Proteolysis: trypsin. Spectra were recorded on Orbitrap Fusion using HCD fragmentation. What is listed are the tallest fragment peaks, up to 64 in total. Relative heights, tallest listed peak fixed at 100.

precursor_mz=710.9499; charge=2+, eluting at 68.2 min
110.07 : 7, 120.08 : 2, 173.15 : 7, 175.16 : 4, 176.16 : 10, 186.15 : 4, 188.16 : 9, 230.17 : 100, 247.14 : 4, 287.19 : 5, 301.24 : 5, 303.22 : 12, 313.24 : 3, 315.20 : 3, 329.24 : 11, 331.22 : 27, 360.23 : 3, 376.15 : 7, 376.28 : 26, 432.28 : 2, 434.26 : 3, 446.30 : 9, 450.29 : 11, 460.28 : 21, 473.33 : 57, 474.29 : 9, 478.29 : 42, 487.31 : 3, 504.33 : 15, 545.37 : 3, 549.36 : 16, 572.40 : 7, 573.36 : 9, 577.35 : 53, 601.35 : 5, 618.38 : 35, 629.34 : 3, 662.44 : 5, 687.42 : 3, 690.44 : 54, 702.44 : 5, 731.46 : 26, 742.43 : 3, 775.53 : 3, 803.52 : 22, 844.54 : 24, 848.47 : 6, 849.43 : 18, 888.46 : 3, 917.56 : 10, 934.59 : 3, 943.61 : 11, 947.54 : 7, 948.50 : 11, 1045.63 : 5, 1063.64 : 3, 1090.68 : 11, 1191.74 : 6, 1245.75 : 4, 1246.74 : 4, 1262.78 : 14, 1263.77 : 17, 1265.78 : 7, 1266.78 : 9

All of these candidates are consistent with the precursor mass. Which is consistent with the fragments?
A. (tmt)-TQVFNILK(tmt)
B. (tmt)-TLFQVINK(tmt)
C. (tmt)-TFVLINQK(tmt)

Option C: (tmt)-TFVLINQK(tmt). Matched b and y ions stand at 5 for A, 4 for B and 14 for C.

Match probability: 99%
Fragment assignments: immonium F (120.08), tag ion (230.17), int. FV (247.14), a1 (303.22), b1 (331.22), int. FVL (360.23), y1 (376.28), a2 (450.29), b2-H2O (460.28), b2 (478.29), y2-NH3 (487.31), y2 (504.33), a3 (549.36), b3 (577.35), y3-NH3 (601.35), y3 (618.38), a4 (662.44), b4 (690.44), precursor-NH3++ (702.44), y4 (731.46), a5 (775.53), b5 (803.52), y5 (844.54), b6 (917.56), y6 (943.61), b7 (1045.63), y7 (1090.68)